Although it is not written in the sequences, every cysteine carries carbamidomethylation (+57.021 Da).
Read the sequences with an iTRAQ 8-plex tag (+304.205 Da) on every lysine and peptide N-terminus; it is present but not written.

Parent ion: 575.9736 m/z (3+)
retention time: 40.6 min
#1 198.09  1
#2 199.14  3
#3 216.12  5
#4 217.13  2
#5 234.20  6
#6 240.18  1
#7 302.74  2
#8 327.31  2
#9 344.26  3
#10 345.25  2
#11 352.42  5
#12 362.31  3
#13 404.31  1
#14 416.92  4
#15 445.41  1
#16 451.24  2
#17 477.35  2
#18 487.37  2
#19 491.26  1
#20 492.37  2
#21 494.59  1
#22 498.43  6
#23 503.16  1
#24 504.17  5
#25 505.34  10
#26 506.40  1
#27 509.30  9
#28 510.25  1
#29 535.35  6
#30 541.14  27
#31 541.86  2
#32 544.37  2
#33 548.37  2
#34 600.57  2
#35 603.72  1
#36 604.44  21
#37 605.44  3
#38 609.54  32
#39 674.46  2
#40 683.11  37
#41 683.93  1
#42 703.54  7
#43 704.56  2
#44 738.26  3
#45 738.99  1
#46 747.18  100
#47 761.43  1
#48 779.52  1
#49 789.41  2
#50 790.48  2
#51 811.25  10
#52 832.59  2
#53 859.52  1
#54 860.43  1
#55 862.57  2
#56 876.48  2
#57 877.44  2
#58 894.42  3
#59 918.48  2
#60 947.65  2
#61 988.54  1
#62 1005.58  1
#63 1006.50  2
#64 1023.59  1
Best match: SIVVEDNRFQQS
Confidence: 0.99
Other contenders: none
Modified residues: only the fixed ones
Formula: C67[13C]7H120N21[15N]O25
Precursor error: -0.6 ppm
Bonds covered: 8 of 11
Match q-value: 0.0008
From protein: Mitochondrial import inner membrane translocase subunit Tim21 (Timm21, Q5U2X7)
Location: 234-245
Stretches of unproven order: S1-I2, D6-R8
Fragment assignments:
#1 198.09  1 (?)
#2 199.14  3 (?)
#3 216.12  5 (y_2-H2O)
#4 217.13  2 (?)
#5 234.20  6 (y_2)
#6 240.18  1 (?)
#7 302.74  2 (?)
#8 327.31  2 (?)
#9 344.26  3 (y_3-H2O)
#10 345.25  2 (?)
#11 352.42  5 (?)
#12 362.31  3 (y_3)
#13 404.31  1 (?)
#14 416.92  4 (?)
#15 445.41  1 (?)
#16 451.24  2 (?)
#17 477.35  2 (?)
#18 487.37  2 (?)
#19 491.26  1 (?)
#20 492.37  2 (?)
#21 494.59  1 (?)
#22 498.43  6 (?)
#23 503.16  1 (?)
#24 504.17  5 (?)
#25 505.34  10 (b_2)
#26 506.40  1 (b_2 13C)
#27 509.30  9 (y_4)
#28 510.25  1 (y_4 13C)
#29 535.35  6 (?)
#30 541.14  27 (?)
#31 541.86  2 (?)
#32 544.37  2 (?)
#33 548.37  2 (?)
#34 600.57  2 (?)
#35 603.72  1 (?)
#36 604.44  21 (b_3)
#37 605.44  3 (b_3 13C)
#38 609.54  32 (b_8^2)
#39 674.46  2 (?)
#40 683.11  37 (b_9^2)
#41 683.93  1 (?)
#42 703.54  7 (b_4)
#43 704.56  2 (b_4 13C)
#44 738.26  3 (?)
#45 738.99  1 (?)
#46 747.18  100 (b_10^2)
#47 761.43  1 (?)
#48 779.52  1 (?)
#49 789.41  2 (?)
#50 790.48  2 (?)
#51 811.25  10 (b_11^2)
#52 832.59  2 (?)
#53 859.52  1 (?)
#54 860.43  1 (?)
#55 862.57  2 (?)
#56 876.48  2 (?)
#57 877.44  2 (?)
#58 894.42  3 (y_7)
#59 918.48  2 (?)
#60 947.65  2 (?)
#61 988.54  1 (?)
#62 1005.58  1 (?)
#63 1006.50  2 (?)
#64 1023.59  1 (?)

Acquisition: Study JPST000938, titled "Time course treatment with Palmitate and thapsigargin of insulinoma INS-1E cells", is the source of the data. The material is from Rattus rattus. The sample: material: INS-1E insulinoma cells; strain: INS-1E. The protease used was trypsin. The spectra come from LTQ Orbitrap Velos, and fragmentation was by CID. MS2 resolution: low (0.5 m/z tolerance).